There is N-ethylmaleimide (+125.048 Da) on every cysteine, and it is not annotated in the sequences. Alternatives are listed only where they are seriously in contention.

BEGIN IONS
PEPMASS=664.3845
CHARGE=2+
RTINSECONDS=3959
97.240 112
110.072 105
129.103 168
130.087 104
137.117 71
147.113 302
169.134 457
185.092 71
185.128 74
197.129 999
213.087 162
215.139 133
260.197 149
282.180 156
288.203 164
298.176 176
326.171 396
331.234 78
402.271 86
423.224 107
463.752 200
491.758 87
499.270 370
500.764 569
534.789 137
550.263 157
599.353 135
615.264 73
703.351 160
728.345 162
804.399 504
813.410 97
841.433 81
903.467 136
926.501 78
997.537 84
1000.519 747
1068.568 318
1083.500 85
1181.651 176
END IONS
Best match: TREESPLIAAIK
Probability: 90%
Elemental formula: C58H102N16O19 | Share of listed intensity explained: 30% | Backbone bonds with an ion: 5 of 11 | Neutral mass: 1326.754 Da | Order taken from the database: T1-L7
Interpreted peaks: 129.103 (y1-18), 130.087 (y1-17), 147.113 (y1), 260.197 (y2), 298.176 (internal SPL), 331.234 (y3), 402.271 (y4), 463.752 (b8^2), 499.270 (b9^2), 534.789 (b10^2), 813.410 (b7), 926.501 (b8), 997.537 (b9), 1068.568 (b10), 1181.651 (b11)

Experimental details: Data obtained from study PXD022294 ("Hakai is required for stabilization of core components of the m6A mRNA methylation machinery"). The biological material was derived from Drosophila melanogaster. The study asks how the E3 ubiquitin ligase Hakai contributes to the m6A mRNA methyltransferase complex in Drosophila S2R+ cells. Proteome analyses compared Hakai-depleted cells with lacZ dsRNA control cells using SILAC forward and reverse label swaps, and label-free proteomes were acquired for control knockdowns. Cleavage enzyme: trypsin. The measurements used Q Exactive Plus as the mass spectrometer and HCD for fragmentation.